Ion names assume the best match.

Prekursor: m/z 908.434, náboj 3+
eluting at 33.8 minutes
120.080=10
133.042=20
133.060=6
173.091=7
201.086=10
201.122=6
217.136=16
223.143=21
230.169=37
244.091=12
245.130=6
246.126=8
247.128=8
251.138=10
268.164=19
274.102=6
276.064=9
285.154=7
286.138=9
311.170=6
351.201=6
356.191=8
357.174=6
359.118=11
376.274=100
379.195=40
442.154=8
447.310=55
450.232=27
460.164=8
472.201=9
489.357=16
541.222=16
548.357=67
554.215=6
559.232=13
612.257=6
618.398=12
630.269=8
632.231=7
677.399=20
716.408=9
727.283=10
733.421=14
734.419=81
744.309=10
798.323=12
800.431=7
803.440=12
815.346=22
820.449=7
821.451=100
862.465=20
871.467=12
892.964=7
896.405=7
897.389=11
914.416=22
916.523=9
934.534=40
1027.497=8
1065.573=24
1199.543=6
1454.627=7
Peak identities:
immonium C(cam): 133.04
a2: 173.09
b2: 201.09
int. LS: 201.12
int. IM-CO: 217.14
whole tag: 230.17
int. DGA: 244.09
int. IM: 245.13
int. EGS: 274.10
int. DC(+57.02): 276.06
int. VAN: 285.15
int. DVA: 286.14
int. VANA: 356.19
int. LDGA: 357.17
int. DGAD: 359.12
y1: 376.27
b5-H2O: 442.15
y2: 447.31
b5: 460.16
b6-H2O: 541.22
y3: 548.36
b6: 559.23
b7-H2O: 612.26
b7: 630.27
y4: 677.40
y5-H2O: 716.41
b8-NH3: 727.28
y5: 734.42
b8: 744.31
b9-NH3: 798.32
y6-H2O: 803.44
b9: 815.35
y6: 821.45
b10-H2O: 896.41
b10-NH3: 897.39
b10: 914.42
y7-H2O: 916.52
y7: 934.53
b11: 1027.50
y8: 1065.57
b13: 1199.54
Candidate: AEGSDVANAVLDGADC(+57.02)IMLSGETAK(+229.16) (prob. 0.99)
Explained intensity: 75%; Bonds covered: 17 of 24; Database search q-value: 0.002; Neutral mass: 2722.280 Da; Order not shown by the fragments: A1-E2, G3-D5, D12-G13, A14-I17

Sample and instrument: The protein sample was treated with trypsin for digestion. Fragmentation by HCD.